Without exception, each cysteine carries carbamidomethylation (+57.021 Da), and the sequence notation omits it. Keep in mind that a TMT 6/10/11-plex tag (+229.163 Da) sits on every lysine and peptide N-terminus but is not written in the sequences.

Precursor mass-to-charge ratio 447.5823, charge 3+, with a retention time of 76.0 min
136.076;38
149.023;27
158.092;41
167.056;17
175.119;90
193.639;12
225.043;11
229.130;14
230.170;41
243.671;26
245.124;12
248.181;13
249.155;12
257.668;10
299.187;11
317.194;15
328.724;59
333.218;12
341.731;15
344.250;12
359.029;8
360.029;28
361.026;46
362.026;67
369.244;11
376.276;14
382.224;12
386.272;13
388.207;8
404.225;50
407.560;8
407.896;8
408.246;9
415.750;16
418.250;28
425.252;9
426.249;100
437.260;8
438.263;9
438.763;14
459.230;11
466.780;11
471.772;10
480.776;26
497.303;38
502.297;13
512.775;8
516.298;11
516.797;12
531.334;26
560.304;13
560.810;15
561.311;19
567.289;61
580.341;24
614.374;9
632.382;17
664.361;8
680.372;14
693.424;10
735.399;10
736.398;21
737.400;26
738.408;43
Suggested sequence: RQM[Oxidation]IYSAAR (99%)
Chemical formula: C54[13C]4H98N17[15N]O16S
Calculated monoisotopic mass: 1339.7233 Da
Mass error: +1.3 ppm
Explained intensity: 40%
Bonds covered: 7 of 8
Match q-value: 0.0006
From protein: Protein PRRC1 (PRRC1, Q96M27)
Protein's organism: Homo sapiens
Neutral mass: 1339.725 Da
Residues the ladder does not order: none
Explained peaks:
- 426.249: parent-CH4SO+++
- 175.119: y1
- 567.289: y5
- 404.225: y4
- 230.170: cleaved tag
- 158.092: y1-NH3
- 136.076: Imm-Y
- 497.303: b2-NH3
- 317.194: y3
- 680.372: y6
- 229.130: y2-NH3
- 386.272: b1
- 193.639: b1++
- 249.155: b2-NH3++
- 257.668: b2++
- 512.775: b6++

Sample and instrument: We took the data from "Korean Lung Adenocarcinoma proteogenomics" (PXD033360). The specimen is from Homo sapiens. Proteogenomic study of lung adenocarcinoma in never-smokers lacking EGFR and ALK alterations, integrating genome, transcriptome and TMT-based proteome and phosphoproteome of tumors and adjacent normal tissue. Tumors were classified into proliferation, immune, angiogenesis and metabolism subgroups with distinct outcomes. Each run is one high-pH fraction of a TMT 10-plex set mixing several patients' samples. Sample conditions: material: lung tissue; clinical group: never-smoker lung adenocarcinoma without EGFR or ALK alteration; extract: tryptic peptides, high-pH reversed-phase fraction, global proteome; fraction: 10. The digestion used trypsin. Peptides were fragmented with HCD and the spectra were recorded on Q Exactive.